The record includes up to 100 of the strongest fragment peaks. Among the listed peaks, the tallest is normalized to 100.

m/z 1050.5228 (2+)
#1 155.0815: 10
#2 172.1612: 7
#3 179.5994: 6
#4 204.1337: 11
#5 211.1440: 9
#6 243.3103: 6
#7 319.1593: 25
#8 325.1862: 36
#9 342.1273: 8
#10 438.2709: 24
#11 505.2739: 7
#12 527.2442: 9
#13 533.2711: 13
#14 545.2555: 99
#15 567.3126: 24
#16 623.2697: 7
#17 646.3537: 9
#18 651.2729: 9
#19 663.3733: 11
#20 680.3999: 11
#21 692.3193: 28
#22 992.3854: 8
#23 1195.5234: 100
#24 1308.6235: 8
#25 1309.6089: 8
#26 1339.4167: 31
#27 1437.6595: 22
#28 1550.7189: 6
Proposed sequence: GPAPLNLEIPNYEFPEDGK (99%)
Calculated mass: 2099.0211 Da | Precursor error: +4.7 ppm | Cleavages seen: 9 of 18 | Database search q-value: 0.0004 | Taxon: Sordaria macrospora
Fragment matches: b2 (155.08) | y2 (204.13) | int(PL) (211.14) | y3 (319.16) | int(PLN) (325.19) | int(PED) (342.13) | int(PLNL) (438.27) | y5-H2O (527.24) | b6-NH3 (533.27) | y5 (545.26) | int(PLNLE) (567.31) | b7-NH3 (646.35) | int(PNYEF) (651.27) | b7 (663.37) | int(PLNLEI) (680.40) | y6 (692.32) | y10 (1195.52) | y11 (1308.62) | y12 (1437.66) | y13 (1550.72)

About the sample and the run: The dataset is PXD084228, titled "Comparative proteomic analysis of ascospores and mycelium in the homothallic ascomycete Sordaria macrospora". Organism of origin: Sordaria macrospora. Sample details: genotype: wild type; medium: SWG medium. enzyme=trypsin. How were the spectra acquired? On Q Exactive HF, using HCD.